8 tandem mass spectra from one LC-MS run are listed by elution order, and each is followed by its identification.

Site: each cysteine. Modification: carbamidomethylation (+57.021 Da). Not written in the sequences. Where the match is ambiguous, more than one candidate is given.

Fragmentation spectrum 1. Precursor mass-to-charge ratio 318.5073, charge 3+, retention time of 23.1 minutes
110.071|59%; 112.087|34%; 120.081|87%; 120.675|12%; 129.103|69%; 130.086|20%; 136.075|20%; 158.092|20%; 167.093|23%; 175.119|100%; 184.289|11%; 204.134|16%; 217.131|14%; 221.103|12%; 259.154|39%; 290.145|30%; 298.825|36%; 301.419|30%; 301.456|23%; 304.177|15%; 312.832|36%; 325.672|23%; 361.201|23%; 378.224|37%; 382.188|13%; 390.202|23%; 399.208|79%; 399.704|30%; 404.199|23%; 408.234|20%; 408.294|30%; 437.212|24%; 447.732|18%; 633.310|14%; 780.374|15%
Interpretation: RFGRFDR, 99%
Modified residues: none
Elemental formula: C42H64N16O10
Protein's organism: Equus caballus
Precursor neutral mass: 952.500 Da
Fragment matches:
mz,ion
112.087,imm(R-NH3)
120.081,imm(F)
158.092,y1-NH3+
175.119,y1+
259.154,b4++
290.145,y2+
304.177,b2+
312.832,precursor-NH3+++
325.672,y5++
361.201,b3+
390.202,b6++
399.208,y6++
437.212,y3+
633.310,y5-NH3+
780.374,y6-NH3+

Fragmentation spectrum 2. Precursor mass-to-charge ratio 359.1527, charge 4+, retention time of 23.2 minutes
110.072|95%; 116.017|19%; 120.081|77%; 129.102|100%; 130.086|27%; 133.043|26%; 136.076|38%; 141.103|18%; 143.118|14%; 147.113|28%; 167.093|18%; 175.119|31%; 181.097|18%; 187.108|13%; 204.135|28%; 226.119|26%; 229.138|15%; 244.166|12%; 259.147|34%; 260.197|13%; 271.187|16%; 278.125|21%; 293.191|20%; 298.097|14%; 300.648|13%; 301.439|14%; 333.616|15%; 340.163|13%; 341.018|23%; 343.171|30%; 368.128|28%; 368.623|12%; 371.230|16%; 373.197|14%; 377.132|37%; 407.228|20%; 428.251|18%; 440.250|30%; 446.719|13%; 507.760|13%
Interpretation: CCHHASLCNKF, 85%
Modified residues: only the fixed ones
Elemental formula: C58H88N20O17S3
Protein's organism: Equus caballus
Precursor neutral mass: 1432.582 Da
Fragment matches:
mz,ion
110.072,imm(H)
120.081,imm(F)
133.043,a1+
298.097,b4++
333.616,b5++
368.128,b6-H2O++
377.132,b6++

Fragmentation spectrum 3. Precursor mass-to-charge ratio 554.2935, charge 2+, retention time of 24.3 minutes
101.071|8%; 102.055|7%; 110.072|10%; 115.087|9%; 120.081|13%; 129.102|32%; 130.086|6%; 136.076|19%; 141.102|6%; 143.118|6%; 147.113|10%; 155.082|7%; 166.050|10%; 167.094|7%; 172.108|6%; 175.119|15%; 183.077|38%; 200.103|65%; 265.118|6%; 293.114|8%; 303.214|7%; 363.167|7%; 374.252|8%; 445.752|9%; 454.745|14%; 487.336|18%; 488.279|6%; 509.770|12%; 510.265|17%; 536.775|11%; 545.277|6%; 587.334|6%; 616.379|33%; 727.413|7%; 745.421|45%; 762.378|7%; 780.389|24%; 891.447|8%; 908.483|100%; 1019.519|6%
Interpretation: AQYEELARK, 90%; or AQYEEIARK, 5%
I/L variants: identical fragment masses.
Modified residues: none
Elemental formula: C48H78N14O16
Precursor neutral mass: 1106.572 Da
Fragment matches (best match):
mz,ion
101.071,imm(Q)
102.055,imm(E)
129.102,y1-H2O+
130.086,y1-NH3+
136.076,imm(Y)
147.113,y1+
172.108,a2+
183.077,b2-NH3+
200.103,b2+
265.118,YE-CO internal
293.114,YE internal
303.214,y2+
363.167,b3+
374.252,y3+
454.745,y7++
487.336,y4+
509.770,y8-H2O++
510.265,y8-NH3++
616.379,y5+
727.413,y6-H2O+
745.421,y6+
908.483,y7+
1019.519,y8-NH3+

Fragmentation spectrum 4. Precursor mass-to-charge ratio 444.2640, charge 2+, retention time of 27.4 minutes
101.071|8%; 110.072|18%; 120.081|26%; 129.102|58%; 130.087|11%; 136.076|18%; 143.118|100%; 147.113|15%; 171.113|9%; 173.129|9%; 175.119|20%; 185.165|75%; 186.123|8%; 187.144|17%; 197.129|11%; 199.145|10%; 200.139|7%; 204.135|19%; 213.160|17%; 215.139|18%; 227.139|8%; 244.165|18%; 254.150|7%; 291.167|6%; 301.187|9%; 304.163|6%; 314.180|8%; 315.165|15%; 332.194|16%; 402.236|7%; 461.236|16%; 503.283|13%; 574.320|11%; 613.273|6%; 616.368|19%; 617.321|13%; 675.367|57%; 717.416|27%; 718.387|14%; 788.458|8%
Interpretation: VITLEQGK, 99%
Modified residues: none
Elemental formula: C39H70N10O13
Protein's organism: Equus caballus
Precursor neutral mass: 886.513 Da
Fragment matches:
mz,ion
101.071,imm(Q)
129.102,y1-H2O+
130.087,y1-NH3+
147.113,y1+
185.165,a2+
186.123,y2-H2O+
204.135,y2+
213.160,b2+
314.180,y3-H2O+
315.165,y3-NH3+
332.194,y3+
461.236,y4+
574.320,y5+
675.367,y6+
788.458,y7+

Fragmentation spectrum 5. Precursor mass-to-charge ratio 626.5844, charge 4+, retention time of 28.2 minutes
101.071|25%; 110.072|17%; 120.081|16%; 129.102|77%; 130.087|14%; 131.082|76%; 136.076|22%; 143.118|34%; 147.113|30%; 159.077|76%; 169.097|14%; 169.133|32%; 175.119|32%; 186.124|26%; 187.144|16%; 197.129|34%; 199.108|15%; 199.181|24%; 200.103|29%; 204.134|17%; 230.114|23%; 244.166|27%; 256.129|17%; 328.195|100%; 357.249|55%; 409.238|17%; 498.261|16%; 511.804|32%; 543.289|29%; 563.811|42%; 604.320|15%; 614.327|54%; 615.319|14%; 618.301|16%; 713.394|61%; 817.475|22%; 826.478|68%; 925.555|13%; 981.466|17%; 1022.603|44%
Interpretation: SAAQQELDGKPASPTPVIVASHTAK, 90%
Modified residues: none
Elemental formula: C108H179N31O37
Precursor neutral mass: 2502.308 Da
Fragment matches:
mz,ion
101.071,imm(Q)
110.072,imm(H)
129.102,y1-H2O+
130.087,y1-NH3+
131.082,a2+
147.113,y1+
159.077,b2+
169.097,PA internal
169.133,PV-CO internal
186.124,GK internal
197.129,PV internal
199.108,PT internal
200.103,AQ internal
230.114,b3+
256.129,PAS internal
511.804,y10++
543.289,y5+
614.327,y6+
713.394,y7+
826.478,y8+
925.555,y9+
1022.603,y10+

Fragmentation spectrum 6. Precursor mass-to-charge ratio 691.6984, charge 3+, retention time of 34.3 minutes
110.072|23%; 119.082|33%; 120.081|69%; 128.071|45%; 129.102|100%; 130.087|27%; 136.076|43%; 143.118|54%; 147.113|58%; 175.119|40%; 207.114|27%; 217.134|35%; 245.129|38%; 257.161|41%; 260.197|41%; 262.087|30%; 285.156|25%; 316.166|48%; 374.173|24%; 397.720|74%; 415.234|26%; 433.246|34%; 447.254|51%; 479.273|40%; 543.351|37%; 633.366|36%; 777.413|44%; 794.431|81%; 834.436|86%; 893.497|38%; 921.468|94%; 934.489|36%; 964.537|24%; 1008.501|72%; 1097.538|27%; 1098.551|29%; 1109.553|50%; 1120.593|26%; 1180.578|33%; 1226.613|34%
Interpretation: KHNVPFAVATSSGSGPFELK, 99%
Modified residues: none
Elemental formula: C94H145N25O28
Protein's organism: Equus caballus
Precursor neutral mass: 2072.073 Da
Fragment matches:
mz,ion
110.072,imm(H)
120.081,imm(F)
129.102,y1-H2O+
130.087,y1-NH3+
147.113,y1+
217.134,PF-CO internal
245.129,PF internal
260.197,y2+
316.166,PFA internal
374.173,PFE internal
397.720,b7++
415.234,VPFA internal
447.254,b8++
479.273,b4+
633.366,y5+
777.413,y7+
794.431,b7+
834.436,y8+
893.497,b8+
921.468,y9+
964.537,b9+
1008.501,y10+
1109.553,y11+
1180.578,y12+

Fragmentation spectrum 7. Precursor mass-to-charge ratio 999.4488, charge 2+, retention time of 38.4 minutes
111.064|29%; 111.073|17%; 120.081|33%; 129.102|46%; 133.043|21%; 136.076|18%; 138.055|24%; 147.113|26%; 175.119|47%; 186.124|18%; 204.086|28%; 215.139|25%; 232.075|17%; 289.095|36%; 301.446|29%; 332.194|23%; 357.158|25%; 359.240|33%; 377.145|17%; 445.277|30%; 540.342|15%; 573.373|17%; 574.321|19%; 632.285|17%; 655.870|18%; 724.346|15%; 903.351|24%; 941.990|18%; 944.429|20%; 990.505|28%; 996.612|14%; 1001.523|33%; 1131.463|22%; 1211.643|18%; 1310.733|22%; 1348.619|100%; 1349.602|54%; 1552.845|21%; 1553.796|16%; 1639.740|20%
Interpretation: LTCAGFPGSYGYYDIDAK, 90%
Modified residues: only the fixed ones
Elemental formula: C91H128N20O29S
Protein's organism: Equus caballus
Precursor neutral mass: 1996.883 Da
Fragment matches:
mz,ion
120.081,imm(F)
129.102,y1-H2O+
133.043,imm(C(cam))
136.076,imm(Y)
147.113,y1+
215.139,b2+
289.095,CAG internal
357.158,b3-H2O+
632.285,b6-H2O+
724.346,y6+
944.429,y8+
1348.619,y12+

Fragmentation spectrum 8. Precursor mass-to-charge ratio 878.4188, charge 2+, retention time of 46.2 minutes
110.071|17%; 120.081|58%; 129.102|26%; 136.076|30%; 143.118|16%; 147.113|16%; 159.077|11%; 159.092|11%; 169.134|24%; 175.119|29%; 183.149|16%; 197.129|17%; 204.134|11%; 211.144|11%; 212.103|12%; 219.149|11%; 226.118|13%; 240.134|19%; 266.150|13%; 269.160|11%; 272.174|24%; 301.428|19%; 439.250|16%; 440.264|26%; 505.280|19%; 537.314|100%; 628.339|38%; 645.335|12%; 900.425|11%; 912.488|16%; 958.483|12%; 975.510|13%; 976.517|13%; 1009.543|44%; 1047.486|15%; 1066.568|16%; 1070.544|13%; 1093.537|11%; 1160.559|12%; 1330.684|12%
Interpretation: DYFGLLFQENPEQR, 90%
Modified residues: none
Elemental formula: C80H114N20O25
Protein's organism: Equus caballus
Precursor neutral mass: 1754.823 Da
Fragment matches:
mz,ion
120.081,imm(F)
136.076,imm(Y)
175.119,y1+
900.425,y7+
1047.486,y8+
1160.559,y9+
1330.684,y11+

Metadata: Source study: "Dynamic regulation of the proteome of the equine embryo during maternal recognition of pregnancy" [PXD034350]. Source organism: Equus caballus. The study examines how the proteome and transcriptome of the equine embryo change during maternal recognition of pregnancy. Embryos were collected by uterine flushing from mares on days 10 to 13 after ovulation, and proteins were compared mainly between small (≤5 mm) and large (≥7 mm) embryos. Experimental condition: material: embryo (conceptus). The proteins had been digested by trypsin. Fragment spectra were generated by HCD and measured on Q Exactive HF.